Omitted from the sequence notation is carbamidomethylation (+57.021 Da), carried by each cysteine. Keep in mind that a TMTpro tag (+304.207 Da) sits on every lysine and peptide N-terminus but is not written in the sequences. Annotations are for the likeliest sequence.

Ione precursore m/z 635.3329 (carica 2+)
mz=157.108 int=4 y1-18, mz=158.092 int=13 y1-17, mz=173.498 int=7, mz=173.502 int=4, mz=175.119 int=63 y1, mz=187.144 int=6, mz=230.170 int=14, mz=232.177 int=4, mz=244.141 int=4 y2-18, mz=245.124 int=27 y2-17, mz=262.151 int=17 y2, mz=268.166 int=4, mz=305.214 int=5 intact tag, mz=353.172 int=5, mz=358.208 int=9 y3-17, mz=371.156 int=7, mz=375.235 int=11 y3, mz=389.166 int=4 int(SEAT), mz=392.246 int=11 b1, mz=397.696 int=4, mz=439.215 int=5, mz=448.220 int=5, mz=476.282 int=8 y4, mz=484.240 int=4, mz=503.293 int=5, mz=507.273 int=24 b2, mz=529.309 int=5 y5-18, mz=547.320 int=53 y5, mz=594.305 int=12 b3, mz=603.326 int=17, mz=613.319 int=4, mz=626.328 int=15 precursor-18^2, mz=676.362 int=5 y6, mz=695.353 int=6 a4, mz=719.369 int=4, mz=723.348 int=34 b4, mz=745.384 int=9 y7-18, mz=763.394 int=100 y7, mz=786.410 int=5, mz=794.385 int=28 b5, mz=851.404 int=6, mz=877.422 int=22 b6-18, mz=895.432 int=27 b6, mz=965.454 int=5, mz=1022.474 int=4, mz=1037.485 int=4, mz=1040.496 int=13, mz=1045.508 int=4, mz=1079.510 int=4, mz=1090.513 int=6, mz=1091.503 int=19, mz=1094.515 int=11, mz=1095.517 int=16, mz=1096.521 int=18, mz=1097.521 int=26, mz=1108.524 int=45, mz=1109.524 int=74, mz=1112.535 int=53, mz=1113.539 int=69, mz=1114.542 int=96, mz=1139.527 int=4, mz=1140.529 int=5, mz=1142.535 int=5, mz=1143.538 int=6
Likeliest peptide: SDSEATISR, probability 0.99
PTMs: only the fixed ones; Molecular formula: C45[13C]7H89N13[15N]2O21; Precursor error: -1.6 ppm; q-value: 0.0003; Protein match: Centrosomal protein 170 (Cep170, A0A0G2K315); Neutral mass: 1268.651 Da

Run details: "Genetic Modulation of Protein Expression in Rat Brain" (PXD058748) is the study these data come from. Material from Rattus norvegicus was analysed. Recorded for this sample: material: whole brain. Peptides were generated by digestion with trypsin. The mass spectrometer used was Orbitrap Fusion, with HCD as the fragmentation method.